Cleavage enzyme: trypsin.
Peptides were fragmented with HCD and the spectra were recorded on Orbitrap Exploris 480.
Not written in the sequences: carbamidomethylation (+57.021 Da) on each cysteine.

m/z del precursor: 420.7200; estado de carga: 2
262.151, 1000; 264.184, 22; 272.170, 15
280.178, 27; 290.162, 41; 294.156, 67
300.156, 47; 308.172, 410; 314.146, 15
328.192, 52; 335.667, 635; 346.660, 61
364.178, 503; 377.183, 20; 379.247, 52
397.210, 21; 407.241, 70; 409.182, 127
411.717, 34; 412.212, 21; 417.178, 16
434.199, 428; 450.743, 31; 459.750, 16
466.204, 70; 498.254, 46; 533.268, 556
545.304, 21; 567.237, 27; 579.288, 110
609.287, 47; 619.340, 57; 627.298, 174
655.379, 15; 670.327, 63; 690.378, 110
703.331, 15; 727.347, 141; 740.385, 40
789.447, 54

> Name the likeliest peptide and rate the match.
IGHVGDSR (99%)

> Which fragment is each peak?
262.151 y2+, 434.199 y4+, 533.268 y5+, 670.327 y6+, 335.667 y6++, 727.347 y7+, 364.178 y7++, 308.172 b3+, 407.241 b4+, 579.288 b6+, 290.162 b3-H2O+, 280.178 a3+, 379.247 a4+, 411.717 parent-H2O++, 294.156 int. GHV, 409.182 int. HVGD

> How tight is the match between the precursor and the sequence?
We calculate m/z 420.7198, so the error is +0.6 ppm.

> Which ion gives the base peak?
The peak at m/z 262.151 is the ion y2+, which here means the last 2 residues (SR), charge 1+.

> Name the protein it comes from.
Protein phosphatase (BHS09_21690, A0AAE6G1P6), residues 129 to 136; the same sequence is also encoded elsewhere (other genes: 1).

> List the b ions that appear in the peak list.
b3, b4 and b6.